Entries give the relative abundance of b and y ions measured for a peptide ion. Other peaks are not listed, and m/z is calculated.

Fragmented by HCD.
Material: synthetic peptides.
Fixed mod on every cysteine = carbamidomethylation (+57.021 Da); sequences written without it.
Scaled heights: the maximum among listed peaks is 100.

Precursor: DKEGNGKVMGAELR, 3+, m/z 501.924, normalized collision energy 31
175.119 30 y1+
244.129 20 b2+
288.203 35 y2+
338.676 5 y6++
373.172 15 b3+
414.714 15 b8++
417.246 10 y3+
480.234 10 b9++
545.304 95 y5+
566.301 45 y11++
630.822 85 y12++
676.345 100 y6+
729.353 20 b7+
775.413 40 y7+
828.421 5 b8+

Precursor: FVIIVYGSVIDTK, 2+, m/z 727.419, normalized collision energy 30
147.113 7 y1+
247.144 100 b2+
248.160 17 y2+
360.228 69 b3+
363.187 18 y3+
473.312 21 b4+
476.271 18 y4+
572.381 6 b5+
575.340 5 y5+
662.372 13 y6+
719.393 46 y7+
882.457 88 y8+
981.525 91 y9+
1094.609 53 y10+
1207.693 39 y11+

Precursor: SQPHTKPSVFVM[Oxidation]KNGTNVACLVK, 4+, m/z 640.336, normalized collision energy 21
216.098 33 b2+
627.330 8 y17+++
776.405 8 b7+
781.749 100 y21+++

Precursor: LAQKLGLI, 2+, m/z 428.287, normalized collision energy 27
132.102 40 y1+
185.128 66 b2+
245.186 8 y2+
313.187 7 b3+
336.226 8 y6++
371.745 8 y7++
415.292 5 y4+
441.282 16 b4+
543.386 40 y5+
554.366 4 b5+
611.388 41 b6+
671.445 88 y6+
724.472 28 b7+
742.482 100 y7+

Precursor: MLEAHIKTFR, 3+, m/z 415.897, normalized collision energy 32
175.119 48 y1+
245.132 9 b2+
276.169 2 y4++
322.187 16 y2+
401.240 77 y6++
423.235 54 y3+
436.759 51 y7++
501.280 48 y8++
551.330 100 y4+
557.822 64 y9++
664.414 79 y5+
801.473 19 y6+
872.510 15 y7+
1001.553 4 y8+

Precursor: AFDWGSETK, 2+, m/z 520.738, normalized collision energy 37
147.113 18 y1+
219.113 48 b2+
248.160 69 y2+
334.140 19 b3+
377.203 14 y3+
464.235 31 y4+
521.257 100 y5+
707.336 85 y6+
822.363 96 y7+
969.431 7 y8+

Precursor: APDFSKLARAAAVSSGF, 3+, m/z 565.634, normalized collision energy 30
166.086 100 y1+
169.097 7 b2+
223.108 60 y2+
284.124 9 b3+
310.140 12 y3+
397.172 3 y4+
431.193 5 b4+
518.225 3 b5+
529.293 4 b10++
564.812 17 b11++
600.330 56 b12++
646.320 4 b6+
649.864 51 b13++
693.380 32 b14++
706.388 2 y14++
736.896 17 b15++
759.404 2 b7+
763.902 2 y15++
765.407 35 b16++
1128.616 2 b11+
1199.653 4 b12+

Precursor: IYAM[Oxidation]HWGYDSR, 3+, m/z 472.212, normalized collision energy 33
175.119 8 y1+
262.151 100 y2+
277.155 6 b2+
377.178 5 y3+
460.704 41 y7++
534.222 11 y8++
540.241 5 y4+
569.740 19 y9++
597.263 52 y5+
651.272 22 y10++
783.342 44 y6+
920.401 20 y7+

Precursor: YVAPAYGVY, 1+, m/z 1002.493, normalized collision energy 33
182.081 16 y1+
263.139 94 b2+
281.150 35 y2+
334.176 52 b3+
338.171 13 y3+
431.229 32 b4+
501.234 32 y4+
502.266 29 b5+
665.329 10 b6+
669.324 100 y6+
722.351 23 b7+
740.361 23 y7+

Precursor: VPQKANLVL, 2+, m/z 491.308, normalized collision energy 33
132.102 24 y1+
197.128 13 b2+
231.170 22 y2+
319.685 9 b6++
325.187 4 b3+
376.227 43 b7++
425.761 4 b8++
441.774 41 y8++
453.282 4 b4+
524.319 7 b5+
638.362 30 b6+
657.429 7 y6+
751.446 100 b7+
785.488 7 y7+
850.515 9 b8+
882.541 11 y8+

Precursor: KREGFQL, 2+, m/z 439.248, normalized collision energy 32
132.102 59 y1+
260.160 7 y2+
285.203 14 b2+
309.672 61 b5++
373.701 29 b6++
414.246 9 b3+
471.267 32 b4+
618.336 100 b5+
746.394 68 b6+
749.394 15 y6+

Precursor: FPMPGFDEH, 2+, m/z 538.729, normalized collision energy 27
156.077 60 y1+
245.128 29 b2+
285.119 9 y2+
351.148 12 y6++
376.169 8 b3+
400.146 2 y3+
416.668 11 y7++
465.195 26 y8++
547.215 3 y4+
604.236 9 y5+
701.289 100 y6+
792.339 6 b7+
832.329 28 y7+
929.382 7 y8+

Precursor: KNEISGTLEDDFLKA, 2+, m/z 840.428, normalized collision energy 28
218.150 100 y2+
243.145 18 b2+
331.234 23 y3+
372.188 23 b3+
478.302 23 y4+
485.272 20 b4+
572.304 18 b5+
593.329 15 y5+
708.356 20 y6+
795.904 15 b14++
837.399 15 y7+
843.457 23 b8+
950.483 18 y8+
1051.531 12 y9+
1087.527 15 b10+
1108.552 23 y10+
1195.584 78 y11+
1202.554 38 b11+
1308.668 18 y12+
1349.622 20 b12+
1462.706 25 b13+

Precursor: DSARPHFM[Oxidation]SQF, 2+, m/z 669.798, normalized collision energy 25
166.086 5 y1+
203.066 1 b2+
294.145 10 y2+
332.662 1 b6++
381.177 11 y3+
406.196 7 b7++
430.204 35 b4+
479.714 26 b8++
523.230 18 b9++
527.257 3 b5+
528.212 10 y4+
568.769 4 y9++
587.259 100 b10++
612.285 17 y10++
664.316 37 b6+
675.281 11 y5+
811.385 22 b7+
909.392 18 y7+
958.420 18 b8+
1045.452 9 b9+
1173.511 1 b10+